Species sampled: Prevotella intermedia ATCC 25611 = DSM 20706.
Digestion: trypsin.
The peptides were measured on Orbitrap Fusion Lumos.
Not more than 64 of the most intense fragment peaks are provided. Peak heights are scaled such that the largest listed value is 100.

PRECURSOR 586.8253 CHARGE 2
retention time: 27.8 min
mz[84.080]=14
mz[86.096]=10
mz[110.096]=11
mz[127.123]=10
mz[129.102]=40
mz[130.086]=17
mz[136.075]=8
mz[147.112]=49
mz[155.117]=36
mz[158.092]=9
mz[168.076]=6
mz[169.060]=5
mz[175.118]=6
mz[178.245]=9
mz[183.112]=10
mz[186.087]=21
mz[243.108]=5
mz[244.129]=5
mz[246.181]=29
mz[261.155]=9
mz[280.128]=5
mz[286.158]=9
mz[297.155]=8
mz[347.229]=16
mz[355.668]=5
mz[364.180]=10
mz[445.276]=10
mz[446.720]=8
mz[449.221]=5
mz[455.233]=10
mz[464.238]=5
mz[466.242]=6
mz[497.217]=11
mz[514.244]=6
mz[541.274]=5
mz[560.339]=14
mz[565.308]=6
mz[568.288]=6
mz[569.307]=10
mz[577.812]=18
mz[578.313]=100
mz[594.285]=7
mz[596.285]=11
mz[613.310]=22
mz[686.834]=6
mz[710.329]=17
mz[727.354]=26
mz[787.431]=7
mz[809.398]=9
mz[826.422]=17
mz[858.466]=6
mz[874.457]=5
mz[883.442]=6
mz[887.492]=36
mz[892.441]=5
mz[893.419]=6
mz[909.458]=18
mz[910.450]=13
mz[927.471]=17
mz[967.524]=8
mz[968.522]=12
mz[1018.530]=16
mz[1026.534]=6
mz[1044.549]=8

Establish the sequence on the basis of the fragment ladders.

The uncharged mass of the precursor at m/z 586.8253 (2+) is 1171.636 Da.

y ions in order from the C-terminus, measured from water plus a proton (19.018):
y1 147.112: +128.094 = K
y2 246.181: +99.069 = V
y3 347.229: +101.048 = T
y5 560.339: +213.110 = a gap (could be G + R, or N + V, in either order)
y ion 887.492: +327.153 = an unread stretch
y ion 1018.530: +131.038 = M
Last y ion to whole peptide (MH+): 154.11 = K with the terminal +26.02

b series | from N-terminus | start H+ (1.007):
b1 155.117: +154.110 = K with the terminal +26.02
b2 286.158: +131.041 = M
b4 514.244: +228.086 = a gap (could be M + P, or N + N, in either order)
b5 613.310: +99.066 = V
b6 727.354: +114.044 = N
b7 826.422: +99.068 = V
b8 927.471: +101.049 = T
b9 1026.534: +99.063 = V
End of the b ladder to MH+ - H2O: 128.10 = K

These singly charged ions give only part of the sequence: (+26)-KM[228.086 Da]VNVTVK.

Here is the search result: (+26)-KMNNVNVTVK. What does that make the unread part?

228.086: NN, 228.086 by calculation
Whole peptide: calculated 1171.638 Da, measured 1171.636.

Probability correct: 90%
Interpreted peaks: 578.31 precursor-NH3^2, 147.11 y1, 129.10 y1-H2O, 155.12 b1, 887.49 y8, 246.18 y2, 727.35 b6, 613.31 b5, 909.46 b8-H2O, 130.09 y1-NH3, 826.42 b7, 710.33 b6-NH3, 927.47 b8, 347.23 y3, 1018.53 y9, 560.34 y5, 84.08 imm K-NH3, 910.45 b8-NH3, 497.22 b4-NH3, 596.29 b5-NH3, 455.23 b8-H2O^2, 364.18 b6^2, 127.12 a1, 286.16 b2, 809.40 b7-NH3, 1026.53 b9, 514.24 b4, 464.24 b8^2, 355.67 b6-NH3^2